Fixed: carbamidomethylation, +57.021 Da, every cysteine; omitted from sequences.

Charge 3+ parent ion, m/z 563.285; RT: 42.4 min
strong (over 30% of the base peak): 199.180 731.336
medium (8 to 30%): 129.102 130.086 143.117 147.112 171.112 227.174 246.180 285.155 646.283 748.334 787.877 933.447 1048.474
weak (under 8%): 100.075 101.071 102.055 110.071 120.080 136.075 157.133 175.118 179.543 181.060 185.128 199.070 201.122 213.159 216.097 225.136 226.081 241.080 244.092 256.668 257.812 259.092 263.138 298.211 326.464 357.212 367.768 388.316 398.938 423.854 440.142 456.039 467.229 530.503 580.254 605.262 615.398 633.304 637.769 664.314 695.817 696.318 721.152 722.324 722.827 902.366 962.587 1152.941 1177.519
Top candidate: IIAVNEN[+0.9840]GKDEEEVK
Probability: 99%
Not ruled out: none close
Chemical formula: C71H118N18O29
Theoretical neutral mass: 1686.8312 Da
Matched intensity: 85%
Backbone bonds with an ion: 11 of 14
Source protein: non-specific serine/threonine protein kinase (bma-unc-22, A0A0K0JSP5)
Position in protein: 3240-3254
Species: Brugia malayi
Residues whose order the peaks leave open: G8-K9
Peak labels:
147.112 y1
246.180 y2
633.304 y5
748.334 y6
933.447 y8
467.229 y8++
1048.474 y9
1177.519 y10
646.283 y11++
695.817 y12++
731.336 y13++
787.877 y14++
227.174 b2
298.211 b3
129.102 y1-H2O
130.086 y1-NH3
357.212 y3-H2O
580.254 y10-H2O++
637.769 y11-NH3++
722.324 y13-H2O++
722.827 y13-NH3++
199.180 a2
143.117 AV-CO internal
157.133 IA-CO internal
171.112 AV internal
185.128 IA internal
216.097 NE-CO internal
226.081 NE-H2O internal
241.080 EE-H2O internal
244.092 NE internal
259.092 EE internal
285.155 AVN internal
102.055 imm. E
696.318 y12++ isotope

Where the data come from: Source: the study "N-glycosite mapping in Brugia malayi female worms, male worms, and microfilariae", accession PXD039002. The sample is from Brugia malayi. Sample details: material: whole worms; time: adult female; treatment: PNGase F deglycosylation in 18O water; extract: total tryptic peptides (no enrichment). The protease used was trypsin. Spectra from Q Exactive, fragmentation method HCD.